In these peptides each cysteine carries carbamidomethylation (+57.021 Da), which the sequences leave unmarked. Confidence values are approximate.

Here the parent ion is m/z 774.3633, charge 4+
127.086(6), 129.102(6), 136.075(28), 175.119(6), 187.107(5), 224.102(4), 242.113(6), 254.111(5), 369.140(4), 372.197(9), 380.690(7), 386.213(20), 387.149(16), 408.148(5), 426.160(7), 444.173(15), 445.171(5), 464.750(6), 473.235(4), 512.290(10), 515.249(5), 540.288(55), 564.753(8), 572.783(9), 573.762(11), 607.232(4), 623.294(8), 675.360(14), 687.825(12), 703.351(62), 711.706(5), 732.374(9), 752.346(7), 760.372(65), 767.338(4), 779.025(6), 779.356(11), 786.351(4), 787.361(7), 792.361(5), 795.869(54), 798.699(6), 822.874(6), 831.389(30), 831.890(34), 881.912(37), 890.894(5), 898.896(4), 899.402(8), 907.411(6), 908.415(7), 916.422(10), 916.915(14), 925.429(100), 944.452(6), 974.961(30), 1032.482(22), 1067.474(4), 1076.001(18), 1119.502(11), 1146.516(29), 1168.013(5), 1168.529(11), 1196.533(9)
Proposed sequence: RTGGPAYGPSSDVSTASETESEKREEPNR, firm
Modified residues: none
Formula: C125H200N40O52
Monoisotopic mass: 3093.4235 Da
Backbone bonds with an ion: 18 of 28
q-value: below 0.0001
Precursor neutral mass: 3093.424 Da
Order not shown by the fragments: R1-G4, P5-A6, T19-E20, S21-E22, K23-E26, P27-N28
Ion assignments:
ion	m/z
y1	175.119
y3	386.213
y7²⁺	464.750
y9²⁺	572.783
y11²⁺	687.825
y12²⁺	752.346
y13²⁺	795.869
y14²⁺	831.389
y15²⁺	881.912
y16²⁺	925.429
y17²⁺	974.961
y18²⁺	1032.482
y19²⁺	1076.001
y20²⁺	1119.502
y21³⁺	779.025
y22²⁺	1196.533
y25³⁺	908.415
b4	372.197
b6	540.288
b7	703.351
b8	760.372
b8²⁺	380.690
b10	944.452
b12	1146.516
b12²⁺	573.762
b13²⁺	623.294
y14-NH3²⁺	822.874
y16-H2O²⁺	916.422
y16-NH3²⁺	916.915
y19-NH3²⁺	1067.474
b12-H2O²⁺	564.753
b17-H2O²⁺	787.361
a6	512.290
a7	675.360
a8	732.374
internal-VS	187.107
internal-GPS-H2O	224.102
internal-GPS	242.113
internal-PSSD	387.149
imm Y	136.075
y21³⁺ iso1	779.356
y14²⁺ iso1	831.890

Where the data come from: This sample is of Homo sapiens origin. Digestion was done with trypsin. Instrument: Orbitrap Exploris 240; fragmentation: HCD.